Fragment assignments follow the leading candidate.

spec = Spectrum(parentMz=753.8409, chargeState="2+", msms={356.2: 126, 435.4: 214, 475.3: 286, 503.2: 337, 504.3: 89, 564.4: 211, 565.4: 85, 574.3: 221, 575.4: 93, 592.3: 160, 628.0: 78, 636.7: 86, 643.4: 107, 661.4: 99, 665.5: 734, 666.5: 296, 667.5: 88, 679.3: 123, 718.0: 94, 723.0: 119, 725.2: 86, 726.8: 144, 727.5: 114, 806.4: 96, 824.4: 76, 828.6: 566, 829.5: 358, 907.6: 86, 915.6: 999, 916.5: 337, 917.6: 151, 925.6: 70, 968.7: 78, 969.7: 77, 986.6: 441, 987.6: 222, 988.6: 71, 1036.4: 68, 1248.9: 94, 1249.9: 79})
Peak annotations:
435.4  y3
564.4  y4
665.5  y5
828.6  y6
915.6  y7
986.6  y8
592.3  b5
679.3  b6
968.7  y8-18
356.2  b3-18
503.2  b4-18
574.3  b5-18
661.4  b6-18
824.4  b7-18
925.6  b8-18
504.3  b4-18 13C
565.4  y4 13C
575.4  b5-18 13C
666.5  y5 13C
829.5  y6 13C
916.5  y7 13C
987.6  y8 13C
Putative peptide: EEDFASYTEFLR, probability 0.99
PTMs: none; Precursor error: -0.1 ppm; Measured neutral mass: 1505.667 Da; Residues whose order the peaks leave open: E1-F4, F10-R12

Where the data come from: Organism: Arabidopsis thaliana. Cleaved with trypsin. Measurements were performed with LTQ Orbitrap Velos as the instrument. Expect fragment mass errors of up to 0.5 m/z.